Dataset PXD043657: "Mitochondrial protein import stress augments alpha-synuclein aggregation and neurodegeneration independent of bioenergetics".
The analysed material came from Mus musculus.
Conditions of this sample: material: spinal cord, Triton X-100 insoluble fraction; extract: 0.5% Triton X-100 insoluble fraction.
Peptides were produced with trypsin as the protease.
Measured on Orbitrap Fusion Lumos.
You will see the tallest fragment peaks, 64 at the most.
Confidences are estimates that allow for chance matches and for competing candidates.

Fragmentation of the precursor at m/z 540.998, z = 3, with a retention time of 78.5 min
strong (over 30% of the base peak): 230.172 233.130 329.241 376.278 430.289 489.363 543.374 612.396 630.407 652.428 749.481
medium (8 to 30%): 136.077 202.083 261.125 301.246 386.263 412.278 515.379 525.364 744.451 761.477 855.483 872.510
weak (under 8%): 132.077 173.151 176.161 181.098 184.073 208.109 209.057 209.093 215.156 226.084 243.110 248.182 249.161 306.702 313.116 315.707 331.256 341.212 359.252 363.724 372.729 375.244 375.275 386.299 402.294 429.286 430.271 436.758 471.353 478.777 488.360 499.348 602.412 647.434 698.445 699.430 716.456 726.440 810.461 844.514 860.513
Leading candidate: [TMT6plex]-VTLSNQPYIK[TMT6plex] - very high
Modified residues: a TMT 6/10/11-plex tag on the N-terminus and a TMT 6/10/11-plex tag on K10
Elemental formula: C69[13C]8H127N15[15N]2O20
Bond coverage: 9 of 9
Taxon: Mus musculus
Observed mass: 1619.972 Da
Order taken from the database: none
Peak assignments:
imm(Y)	136.08
int SN-H2O	184.07
int SN	202.08
cleaved tag	230.17
int PY-CO	233.13
int NQ	243.11
int PY	261.13
a1	301.25
b1	329.24
y1-NH3	359.25
y4++	375.24
y1	376.28
a2	402.29
b2-H2O	412.28
b2	430.29
y2-H2O	471.35
y2	489.36
a3	515.38
b3-H2O	525.36
b3	543.37
a4	602.41
b4-H2O	612.40
b4	630.41
y3	652.43
a5	716.46
b5-H2O	726.44
b5	744.45
y4	749.48
a6	844.51
b6-NH3	855.48
y5-NH3	860.51
b6	872.51